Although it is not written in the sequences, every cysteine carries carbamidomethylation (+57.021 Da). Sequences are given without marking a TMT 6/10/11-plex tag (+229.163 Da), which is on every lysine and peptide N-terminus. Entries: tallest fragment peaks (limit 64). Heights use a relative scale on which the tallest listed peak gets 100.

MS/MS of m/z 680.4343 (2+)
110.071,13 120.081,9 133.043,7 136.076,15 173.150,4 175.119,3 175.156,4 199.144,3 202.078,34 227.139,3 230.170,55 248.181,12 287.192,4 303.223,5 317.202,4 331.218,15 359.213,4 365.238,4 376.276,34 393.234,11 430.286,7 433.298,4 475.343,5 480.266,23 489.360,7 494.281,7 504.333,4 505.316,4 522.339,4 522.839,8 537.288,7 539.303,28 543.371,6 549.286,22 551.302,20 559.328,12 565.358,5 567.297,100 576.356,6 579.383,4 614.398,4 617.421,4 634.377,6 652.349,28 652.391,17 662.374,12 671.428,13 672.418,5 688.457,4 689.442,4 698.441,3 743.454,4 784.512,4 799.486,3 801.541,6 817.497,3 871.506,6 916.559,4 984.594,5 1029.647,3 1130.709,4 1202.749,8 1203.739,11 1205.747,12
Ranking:
- SLIQIAEK - 60%
- SLLQIAEK - 40%
Observed mass: 1358.854 Da
Annotated peaks for the first candidate: 230.170 intact tag, 376.276 y1, 671.428 b4, 559.328 y3-NH3, 430.286 b2, 576.356 y3, 543.371 b3, 672.418 y4-NH3, 984.594 b7, 317.202 b1, 505.316 y2, 522.339 y7^2+, 689.442 y4, 784.512 b5, 817.497 y5, 799.486 y5-H2O

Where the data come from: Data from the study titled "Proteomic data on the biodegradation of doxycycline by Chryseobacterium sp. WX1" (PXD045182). The analysed material came from Chryseobacterium sp. P567. Sample conditions: strain: WX1; material: cells; time: 24 h; medium: doxycycline degradation medium. The proteins underwent trypsin digestion. Instrument: Orbitrap Exploris 480 (fragmentation by HCD).